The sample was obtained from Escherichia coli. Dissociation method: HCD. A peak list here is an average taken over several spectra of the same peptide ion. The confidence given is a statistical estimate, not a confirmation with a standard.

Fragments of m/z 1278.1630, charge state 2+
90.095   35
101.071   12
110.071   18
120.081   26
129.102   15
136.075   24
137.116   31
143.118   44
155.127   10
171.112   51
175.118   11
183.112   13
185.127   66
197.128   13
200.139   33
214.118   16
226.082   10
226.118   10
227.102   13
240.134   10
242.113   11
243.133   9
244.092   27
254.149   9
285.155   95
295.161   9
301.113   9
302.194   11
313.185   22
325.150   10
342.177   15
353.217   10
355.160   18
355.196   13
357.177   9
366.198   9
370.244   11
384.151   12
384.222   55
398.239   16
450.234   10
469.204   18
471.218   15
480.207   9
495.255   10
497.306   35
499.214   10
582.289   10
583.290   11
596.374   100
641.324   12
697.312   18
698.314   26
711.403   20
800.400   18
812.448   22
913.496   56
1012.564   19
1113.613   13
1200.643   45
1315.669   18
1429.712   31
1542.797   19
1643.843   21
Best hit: AVNLNEGTLTLNDSTVTTDVIAQR[Label:13C(6)15N(4)] (99%)
Chemical formula: C100[13C]6H181N27[15N]4O41 | Protein: Antigen 43 (flu, P39180) | Position in protein: 511-534 | Stretches of unproven order: A1-V2, N5-E6, G7-L9
Annotation:
y5: 596.37
b3: 285.16
y1: 185.13
y8: 913.50
y3: 384.22
b2: 171.11
y11: 1200.64
a2: 143.12
y4: 497.31
y13: 1429.71
internal-NE: 244.09
y2: 313.19
y7: 812.45
y15: 1643.84
y6: 711.40
y9: 1012.56
y14: 1542.80
y12: 1315.67
b4: 398.24
internal-VN: 214.12
internal-NLNE: 471.22
internal-NLN: 342.18
y10: 1113.61
b6: 641.32
imm Q: 101.07
a4: 370.24
internal-NE-H2O: 226.08
b5-NH3: 495.26
internal-LNE: 357.18
internal-NEG: 301.11